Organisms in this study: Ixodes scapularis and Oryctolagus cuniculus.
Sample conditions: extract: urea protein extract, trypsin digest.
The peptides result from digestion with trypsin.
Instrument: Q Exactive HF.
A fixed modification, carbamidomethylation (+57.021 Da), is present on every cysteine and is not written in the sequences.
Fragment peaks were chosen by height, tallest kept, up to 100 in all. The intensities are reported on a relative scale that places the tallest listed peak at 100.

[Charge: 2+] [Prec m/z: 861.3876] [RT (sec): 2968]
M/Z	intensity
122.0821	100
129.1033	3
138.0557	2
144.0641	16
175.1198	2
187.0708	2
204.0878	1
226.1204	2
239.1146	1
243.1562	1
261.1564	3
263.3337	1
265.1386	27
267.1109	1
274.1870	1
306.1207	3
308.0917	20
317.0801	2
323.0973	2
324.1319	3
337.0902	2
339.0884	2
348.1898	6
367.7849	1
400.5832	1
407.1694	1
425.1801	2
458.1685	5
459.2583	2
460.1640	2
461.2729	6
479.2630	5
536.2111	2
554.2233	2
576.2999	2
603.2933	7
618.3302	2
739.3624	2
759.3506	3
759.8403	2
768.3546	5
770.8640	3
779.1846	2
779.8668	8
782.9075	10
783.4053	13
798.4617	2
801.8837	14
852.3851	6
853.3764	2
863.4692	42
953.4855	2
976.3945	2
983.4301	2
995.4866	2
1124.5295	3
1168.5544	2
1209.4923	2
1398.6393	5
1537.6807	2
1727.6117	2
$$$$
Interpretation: GEHTESEGGVYDISNK
Est. probability: 0.99
Not ruled out: none close
Calculated monoisotopic mass: 1720.7540 Da; Precursor mass error: +3.8 ppm; Bonds covered: 9 of 15; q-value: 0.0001; Source protein: Arginine kinase (A0A4D5RY41); Order not fixed by the main ion series: G1-E2, S6-V10, N15-K16
Explained peaks: 261.1564 -> y2+, 348.1898 -> y3+, 461.2729 -> y4+, 576.2999 -> y5+, 739.3624 -> y6+, 1168.5544 -> y11+, 1398.6393 -> y13+, 768.3546 -> y14++, 187.0708 -> b2+, 324.1319 -> b3+, 425.1801 -> b4+, 554.2233 -> b5+, 129.1033 -> y1-H2O+, 759.3506 -> y14-H2O++, 759.8403 -> y14-NH3++, 306.1207 -> b3-H2O+, 407.1694 -> b4-H2O+, 536.2111 -> b5-H2O+, 852.3851 -> precursor-H2O++